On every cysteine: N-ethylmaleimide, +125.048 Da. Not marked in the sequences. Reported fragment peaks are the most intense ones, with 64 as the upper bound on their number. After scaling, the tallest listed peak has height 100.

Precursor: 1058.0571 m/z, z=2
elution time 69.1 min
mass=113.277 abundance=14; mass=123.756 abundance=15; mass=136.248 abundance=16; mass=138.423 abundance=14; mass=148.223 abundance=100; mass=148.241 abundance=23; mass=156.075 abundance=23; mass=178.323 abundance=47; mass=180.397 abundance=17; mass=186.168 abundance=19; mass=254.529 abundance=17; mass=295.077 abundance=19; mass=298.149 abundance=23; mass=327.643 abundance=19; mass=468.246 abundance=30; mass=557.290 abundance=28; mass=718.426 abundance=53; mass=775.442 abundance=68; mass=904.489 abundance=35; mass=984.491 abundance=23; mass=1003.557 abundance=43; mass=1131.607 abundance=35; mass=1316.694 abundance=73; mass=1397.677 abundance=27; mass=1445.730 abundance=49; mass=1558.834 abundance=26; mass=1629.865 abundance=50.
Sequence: TPTSVALENAQVEGPPIIAAH [0.99]
Elemental formula: C93H151N25O31; Error: -0.5 ppm; Matched intensity: 65%; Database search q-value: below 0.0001; Cleavage: one end was not made by the enzyme
Assigned peaks: y1 (156.075); y3 (298.149); y7 (718.426); y8 (775.442); y9 (904.489); y10 (1003.557); y11 (1131.607); y13 (1316.694); y14 (1445.730); y15 (1558.834); y16 (1629.865); b6 (557.290); b10 (984.491); b14 (1397.677); b5-H2O (468.246)

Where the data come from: Species listed for the study: Yarrowia lipolytica and Rhodotorula toruloides. Sample conditions: strain: IFO0880; material: cells; method: label-free data-dependent acquisition, Orbitrap Fusion Lumos. Digestion protease: trypsin. MS2 fragmentation method: HCD.